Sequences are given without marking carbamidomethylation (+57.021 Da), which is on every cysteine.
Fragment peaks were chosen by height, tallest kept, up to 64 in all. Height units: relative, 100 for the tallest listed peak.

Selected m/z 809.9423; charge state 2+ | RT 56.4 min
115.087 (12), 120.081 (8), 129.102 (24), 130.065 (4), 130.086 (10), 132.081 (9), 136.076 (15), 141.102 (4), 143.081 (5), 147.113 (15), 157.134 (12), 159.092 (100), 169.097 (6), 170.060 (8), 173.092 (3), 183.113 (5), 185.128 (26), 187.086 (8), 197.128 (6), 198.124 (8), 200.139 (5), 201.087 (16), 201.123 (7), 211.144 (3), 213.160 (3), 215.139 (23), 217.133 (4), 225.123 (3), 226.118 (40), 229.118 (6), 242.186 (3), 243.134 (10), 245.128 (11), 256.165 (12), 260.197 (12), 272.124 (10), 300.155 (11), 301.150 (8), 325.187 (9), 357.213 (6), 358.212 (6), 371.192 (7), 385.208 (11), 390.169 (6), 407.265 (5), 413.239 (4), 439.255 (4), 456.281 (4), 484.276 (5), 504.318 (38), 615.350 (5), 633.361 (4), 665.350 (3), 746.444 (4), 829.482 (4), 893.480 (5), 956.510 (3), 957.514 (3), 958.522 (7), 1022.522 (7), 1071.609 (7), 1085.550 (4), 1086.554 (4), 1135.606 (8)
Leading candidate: LAAEVLEM(ox)IEPFIK
Reliability: 0.99
Modifications: oxidation on M8 | Theoretical neutral mass: 1617.8688 Da | Intensity explained: 44% | Backbone bonds with an ion: 12 of 13 | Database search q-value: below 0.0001 | Source protein: Methionine aminopeptidase (map, B6EK58) | Precursor neutral mass: 1617.870 Da | Stretches of unproven order: L1-A2
Assignments:
115.087 12 unknown
120.081 8 F immonium
129.102 24 y1-H2O
130.065 4 unknown
130.086 10 y1-NH3
132.081 9 unknown
136.076 15 unknown
141.102 4 unknown
143.081 5 unknown
147.113 15 y1
157.134 12 a2
159.092 100 unknown
169.097 6 unknown
170.060 8 unknown
173.092 3 unknown
183.113 5 unknown
185.128 26 b2
187.086 8 unknown
197.128 6 unknown
198.124 8 unknown
200.139 5 unknown
201.087 16 unknown
201.123 7 unknown
211.144 3 unknown
213.160 3 unknown
215.139 23 unknown
217.133 4 unknown
225.123 3 unknown
226.118 40 unknown
229.118 6 unknown
242.186 3 y2-H2O
243.134 10 unknown
245.128 11 unknown
256.165 12 b3
260.197 12 y2
272.124 10 AAE internal
300.155 11 AEV internal
301.150 8 unknown
325.187 9 unknown
357.213 6 a4
358.212 6 PFI internal
371.192 7 AAEV internal
385.208 11 b4
390.169 6 LEM(ox) internal
407.265 5 y3
413.239 4 AEVL internal
439.255 4 unknown
456.281 4 a5
484.276 5 b5
504.318 38 y4
615.350 5 y5-H2O
633.361 4 y5
665.350 3 unknown
746.444 4 y6
829.482 4 y7-CH4SO
893.480 5 y7
956.510 3 unknown
957.514 3 unknown
958.522 7 y8-CH4SO
1022.522 7 y8
1071.609 7 y9-CH4SO
1085.550 4 unknown
1086.554 4 unknown
1135.606 8 y9

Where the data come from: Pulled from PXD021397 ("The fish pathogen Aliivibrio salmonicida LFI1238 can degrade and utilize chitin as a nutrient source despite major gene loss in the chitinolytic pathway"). The origin of the sample is Aliivibrio salmonicida LFI1238. Experimental condition: strain: LFI1238; medium: minimal medium with 1% beta-chitin as sole carbon source; time: mid-exponential phase. Digestion protease: trypsin. Acquisition details: instrument Q Exactive, fragmentation HCD.